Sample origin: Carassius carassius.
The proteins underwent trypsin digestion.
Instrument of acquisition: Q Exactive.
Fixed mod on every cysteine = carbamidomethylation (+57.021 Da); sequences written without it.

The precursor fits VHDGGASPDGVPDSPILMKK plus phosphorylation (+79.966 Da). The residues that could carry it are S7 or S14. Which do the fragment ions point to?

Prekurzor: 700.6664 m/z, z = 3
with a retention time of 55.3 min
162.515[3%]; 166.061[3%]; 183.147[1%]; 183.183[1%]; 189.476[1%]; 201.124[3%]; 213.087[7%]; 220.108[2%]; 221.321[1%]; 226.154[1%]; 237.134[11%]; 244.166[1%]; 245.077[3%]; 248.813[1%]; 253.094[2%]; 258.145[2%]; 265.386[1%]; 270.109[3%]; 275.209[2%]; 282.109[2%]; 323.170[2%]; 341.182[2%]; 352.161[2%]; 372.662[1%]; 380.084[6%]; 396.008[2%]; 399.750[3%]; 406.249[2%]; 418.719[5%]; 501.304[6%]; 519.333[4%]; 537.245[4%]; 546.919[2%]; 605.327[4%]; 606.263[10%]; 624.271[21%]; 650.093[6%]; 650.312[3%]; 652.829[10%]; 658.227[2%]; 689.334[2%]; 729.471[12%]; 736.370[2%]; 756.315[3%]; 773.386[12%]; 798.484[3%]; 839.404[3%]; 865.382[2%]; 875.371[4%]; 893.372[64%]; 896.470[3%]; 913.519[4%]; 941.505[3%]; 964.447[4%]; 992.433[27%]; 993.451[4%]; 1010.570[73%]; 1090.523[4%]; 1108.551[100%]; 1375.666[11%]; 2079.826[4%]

Checked against b7 at 624.271, b10 at 893.372 and y9 at 1108.551: S14 fits, no fit for S7. The modified site is S14, giving VHDGGASPDGVPDS[+79.9663]PILMKK.

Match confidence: 99%
Peaks accounted for: 213.087 (internal PD) | 237.134 (b2) | 253.094 (internal HD) | 270.109 (internal PDG) | 275.209 (y2) | 352.161 (b3) | 380.084 (internal PDS[+79.9663]) | 399.750 (y7-H3PO4^2) | 406.249 (y3) | 519.333 (y4) | 537.245 (b6) | 606.263 (b7-H2O) | 624.271 (b7) | 729.471 (y6) | 773.386 (y14-H2O^2) | 798.484 (y7-H3PO4) | 865.382 (a10) | 875.371 (b10-H2O) | 893.372 (b10) | 896.470 (y7) | 913.519 (y8-H3PO4) | 964.447 (a11) | 992.433 (b11) | 1010.570 (y9-H3PO4) | 1090.523 (y9-H2O) | 1108.551 (y9)